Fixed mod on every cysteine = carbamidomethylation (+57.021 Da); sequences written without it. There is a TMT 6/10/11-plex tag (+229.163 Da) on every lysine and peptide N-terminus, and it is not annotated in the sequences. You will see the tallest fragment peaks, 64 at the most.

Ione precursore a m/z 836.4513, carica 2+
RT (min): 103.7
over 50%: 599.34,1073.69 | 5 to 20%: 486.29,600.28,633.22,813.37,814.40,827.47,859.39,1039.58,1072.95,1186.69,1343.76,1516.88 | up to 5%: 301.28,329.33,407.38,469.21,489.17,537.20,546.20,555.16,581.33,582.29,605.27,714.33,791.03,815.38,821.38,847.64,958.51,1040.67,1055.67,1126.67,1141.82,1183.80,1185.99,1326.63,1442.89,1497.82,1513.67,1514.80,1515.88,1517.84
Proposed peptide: VCGSPEVDIPTLR (prob. 99%)
Calculated monoisotopic mass: 1670.8864 Da
Precursor mass error: +1.0 ppm
Bond coverage: 9 of 12
Taxon: Paratrimastix pyriformis
Stretches of unproven order: P5-E6, P10-L12
Explained peaks: 301.28 [a1], 329.33 [b1], 469.21 [y4-NH3], 486.29 [y4], 489.17 [b2], 546.20 [b3], 581.33 [y5-H2O], 582.29 [y5-NH3], 599.34 [y5], 600.28 [y5 isotope], 605.27 [a4], 633.22 [b4], 714.33 [y6], 813.37 [y7], 827.47 [prec-H2O^2+], 859.39 [b6], 958.51 [b7], 1039.58 [y9], 1040.67 [y9 isotope], 1055.67 [b8-H2O], 1073.69 [b8], 1183.80 [y11], 1186.69 [b9], 1343.76 [y12], 1497.82 [b12]

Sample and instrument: Origin (species): Paratrimastix pyriformis. The sample: material: cells; tmt channels: differential centrifugation subcellular fractions (LOPIT). The protein sample was treated with trypsin for digestion. Mass spectrometer: Orbitrap Fusion. Fragmentation method: CID. Low-resolution MS/MS; allow 0.5 m/z on fragment masses.